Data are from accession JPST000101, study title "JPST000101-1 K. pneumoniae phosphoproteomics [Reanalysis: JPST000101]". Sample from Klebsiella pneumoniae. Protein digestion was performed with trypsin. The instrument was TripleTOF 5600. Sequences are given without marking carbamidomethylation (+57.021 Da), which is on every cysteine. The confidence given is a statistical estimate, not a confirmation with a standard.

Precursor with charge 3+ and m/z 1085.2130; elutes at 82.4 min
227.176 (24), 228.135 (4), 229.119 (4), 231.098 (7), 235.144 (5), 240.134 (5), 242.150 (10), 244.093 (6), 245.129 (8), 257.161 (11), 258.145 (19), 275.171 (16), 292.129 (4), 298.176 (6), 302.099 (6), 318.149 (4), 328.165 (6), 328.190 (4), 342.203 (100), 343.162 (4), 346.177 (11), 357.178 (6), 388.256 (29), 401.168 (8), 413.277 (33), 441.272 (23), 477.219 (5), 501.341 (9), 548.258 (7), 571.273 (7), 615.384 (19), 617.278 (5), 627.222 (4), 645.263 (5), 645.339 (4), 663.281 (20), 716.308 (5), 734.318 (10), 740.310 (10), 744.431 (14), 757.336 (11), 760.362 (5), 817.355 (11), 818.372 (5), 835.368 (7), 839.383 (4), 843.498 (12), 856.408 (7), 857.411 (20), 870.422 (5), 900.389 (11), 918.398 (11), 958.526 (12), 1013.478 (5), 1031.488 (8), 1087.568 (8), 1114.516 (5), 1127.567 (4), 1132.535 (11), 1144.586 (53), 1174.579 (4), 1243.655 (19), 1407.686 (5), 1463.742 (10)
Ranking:
#1 LLDVPFTMADATTLTEAGYVGEDVENIIQK 99%
Theoretical neutral mass: 3252.6112 Da
Explained intensity: 73%
Cleavages seen: 15 of 29
From protein: ATP-dependent Clp protease ATP-binding subunit ClpX (clpX, A6T5I1)
Residues: 135-164
Organism: Klebsiella pneumoniae
Ion assignments: y2 at 275.171; y3 at 388.256; y4 at 501.341; y5 at 615.384; y6 at 744.431; y7 at 843.498; y8 at 958.526; y9 at 1087.568; y10 at 1144.586; y11 at 1243.655; y13 at 1463.742; b2 at 227.176; b3 at 342.203; b4 at 441.272; b11 at 1174.579; y2-H2O at 257.161; y2-NH3 at 258.145; y10-NH3 at 1127.567; a4 at 413.277; int NI at 228.135; int LD at 229.119; int TE at 231.098; int IQ at 242.150; int EN at 244.093; int PF at 245.129; int AGY at 292.129; int GED at 302.099; int PFT-H2O at 328.165; int LDV at 328.190; int VEN at 343.162; int PFT at 346.177; int ENI at 357.178; int VGED at 401.168; int PFTM at 477.219; int PFTMA at 548.258; int PFTMAD at 663.281